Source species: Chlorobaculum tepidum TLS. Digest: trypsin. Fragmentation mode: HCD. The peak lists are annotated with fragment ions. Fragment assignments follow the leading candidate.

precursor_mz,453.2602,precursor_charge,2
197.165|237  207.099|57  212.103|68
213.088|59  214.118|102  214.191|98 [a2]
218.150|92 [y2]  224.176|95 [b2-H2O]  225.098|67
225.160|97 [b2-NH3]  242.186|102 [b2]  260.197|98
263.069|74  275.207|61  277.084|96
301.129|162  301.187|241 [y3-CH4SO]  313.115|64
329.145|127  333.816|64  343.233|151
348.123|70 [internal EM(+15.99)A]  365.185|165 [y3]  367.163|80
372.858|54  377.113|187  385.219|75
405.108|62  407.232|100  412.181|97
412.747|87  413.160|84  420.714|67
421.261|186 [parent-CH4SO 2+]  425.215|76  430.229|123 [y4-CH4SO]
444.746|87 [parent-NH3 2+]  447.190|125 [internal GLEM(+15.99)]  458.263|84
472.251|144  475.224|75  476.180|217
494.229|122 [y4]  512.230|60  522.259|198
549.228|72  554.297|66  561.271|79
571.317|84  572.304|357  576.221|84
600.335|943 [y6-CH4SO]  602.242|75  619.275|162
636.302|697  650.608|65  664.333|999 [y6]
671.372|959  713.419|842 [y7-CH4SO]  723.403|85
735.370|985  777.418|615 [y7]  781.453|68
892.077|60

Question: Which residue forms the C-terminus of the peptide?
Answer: Lysine, written K.

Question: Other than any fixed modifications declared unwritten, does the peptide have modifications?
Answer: Yes, it has oxidation on M6.

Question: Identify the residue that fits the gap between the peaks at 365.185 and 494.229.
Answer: The two peaks differ by 129.044; this matches glutamate (E), residue mass 129.043.

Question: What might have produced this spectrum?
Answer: KLGLEM(+15.99)AK - firm
Likely also present: AVVNDM(+15.99)IK (2+), giving 260.197 [y2], 407.232 [y3], 522.259 [y4], 636.302 [y5], 735.370 [y6]